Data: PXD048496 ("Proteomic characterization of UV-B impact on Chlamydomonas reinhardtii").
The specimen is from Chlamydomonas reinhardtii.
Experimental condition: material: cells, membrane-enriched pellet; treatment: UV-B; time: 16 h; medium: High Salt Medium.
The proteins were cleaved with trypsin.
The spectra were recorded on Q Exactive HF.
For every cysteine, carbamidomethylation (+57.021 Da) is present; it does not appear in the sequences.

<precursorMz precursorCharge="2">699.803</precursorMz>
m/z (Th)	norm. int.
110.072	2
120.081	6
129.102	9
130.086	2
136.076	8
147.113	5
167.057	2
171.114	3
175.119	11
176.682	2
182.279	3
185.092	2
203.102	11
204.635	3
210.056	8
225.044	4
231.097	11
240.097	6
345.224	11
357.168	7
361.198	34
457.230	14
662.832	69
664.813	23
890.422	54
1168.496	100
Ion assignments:
y1 +R	175.12
y2 +W	361.20
y6	890.42
y8 +YD	1168.50
b2 +TE	231.10
a2	203.10
immonium Y	136.08
Interpretation: TEYDEVWDWR
Probability: 90%
Lower-ranked matches: none
Formula: C64H83N15O21
Theoretical neutral mass: 1397.5888 Da
Bond coverage: 4 of 9
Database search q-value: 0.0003
Protein's organism: Chlamydomonas reinhardtii
Order not fixed by the main ion series: T1-E2, Y3-D4, E5-D8